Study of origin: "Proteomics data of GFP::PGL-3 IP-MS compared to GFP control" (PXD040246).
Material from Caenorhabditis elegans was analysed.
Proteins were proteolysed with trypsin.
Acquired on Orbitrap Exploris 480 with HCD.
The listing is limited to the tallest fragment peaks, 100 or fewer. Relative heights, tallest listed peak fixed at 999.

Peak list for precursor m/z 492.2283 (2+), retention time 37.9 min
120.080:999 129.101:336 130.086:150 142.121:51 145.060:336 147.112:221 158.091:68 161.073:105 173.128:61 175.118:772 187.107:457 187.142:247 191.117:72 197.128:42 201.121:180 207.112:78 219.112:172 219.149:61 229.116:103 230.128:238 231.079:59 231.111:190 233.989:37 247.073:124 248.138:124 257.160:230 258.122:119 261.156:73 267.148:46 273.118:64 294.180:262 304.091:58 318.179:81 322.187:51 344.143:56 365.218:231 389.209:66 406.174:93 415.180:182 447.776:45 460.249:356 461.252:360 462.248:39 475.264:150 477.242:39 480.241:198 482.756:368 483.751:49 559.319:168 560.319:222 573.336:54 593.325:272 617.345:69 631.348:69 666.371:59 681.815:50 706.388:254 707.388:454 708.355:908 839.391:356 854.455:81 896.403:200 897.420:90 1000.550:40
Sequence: SGMDLDAFK
Match probability: 99%
PTMs: none | Elemental formula: C42H66N10O15S | Calculated monoisotopic mass: 982.4430 Da | Share of listed intensity explained: 40% | Bonds covered: 8 of 8 | Species: Caenorhabditis elegans | Precursor neutral mass: 982.442 Da | Residues whose order the peaks leave open: none
Identified fragments:
120.080 immonium F
708.355 y6
839.391 y7
145.060 b2
129.101 y1-H2O
593.325 y5
294.180 y2
365.218 y3
147.112 y1
896.403 y8
480.241 y4
415.180 int DLDA
130.086 y1-NH3
344.143 int DLD